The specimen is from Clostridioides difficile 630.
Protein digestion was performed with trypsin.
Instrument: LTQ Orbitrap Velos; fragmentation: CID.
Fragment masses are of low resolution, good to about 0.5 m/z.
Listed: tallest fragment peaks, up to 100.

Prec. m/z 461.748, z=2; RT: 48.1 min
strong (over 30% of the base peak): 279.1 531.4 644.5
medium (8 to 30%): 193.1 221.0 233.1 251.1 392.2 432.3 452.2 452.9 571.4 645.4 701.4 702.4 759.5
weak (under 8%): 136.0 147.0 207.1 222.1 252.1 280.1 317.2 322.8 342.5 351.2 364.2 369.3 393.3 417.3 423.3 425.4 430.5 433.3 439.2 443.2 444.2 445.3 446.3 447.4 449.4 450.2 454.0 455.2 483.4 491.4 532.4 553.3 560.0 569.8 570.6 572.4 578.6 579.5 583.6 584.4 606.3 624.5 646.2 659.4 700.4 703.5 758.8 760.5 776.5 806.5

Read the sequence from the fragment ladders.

Precursor neutral mass is 921.481 Da (m/z 461.748, charge state 2+).

y series, read from the C-terminus, starting from water plus a proton (19.018):
y? 317.2: +298.2 = a gap of unknown composition
y? 432.3: +115.1 = D
y? 531.4: +99.1 = V
y? 644.5: +113.1 = L/I
y? 759.5: +115.0 = D
Gap from the last y ion to MH+: 163.0 = Y

b series | from N-terminus | start H+ (1.007):
b2 279.1: +278.1 = possibly D + Y, or F + M, or M + M(+15.99) (order not shown)
b3 392.2: +113.1 = L/I
b4 491.4: +99.2 = V
b5 606.3: +114.9 = D
b7 776.5: +170.2 = possibly A + V, or G + L/I (order not shown)
Delta mass, final b ion to full peptide (MH+ minus water): 128.0 = K/Q

Partial sequence: YDLVD[170.2](K/Q). Any L could be I.

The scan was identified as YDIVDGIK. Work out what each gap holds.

170.2 Da is GI, whose residues add up to 170.106.
The whole peptide comes to 921.481 Da, against 921.481 measured.

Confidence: secure, 99%
Peaks accounted for: 644.5: y6; 279.1: b2; 531.4: y5; 452.9: precursor-H2O++; 645.4: y6 isotope; 759.5: y7; 251.1: a2; 392.2: b3; 432.3: y4; 317.2: y3; 532.4: y5 isotope; 760.5: y7 isotope; 606.3: b5; 776.5: b7; 491.4: b4; 322.8: y6++; 433.3: y4 isotope; 393.3: b3 isotope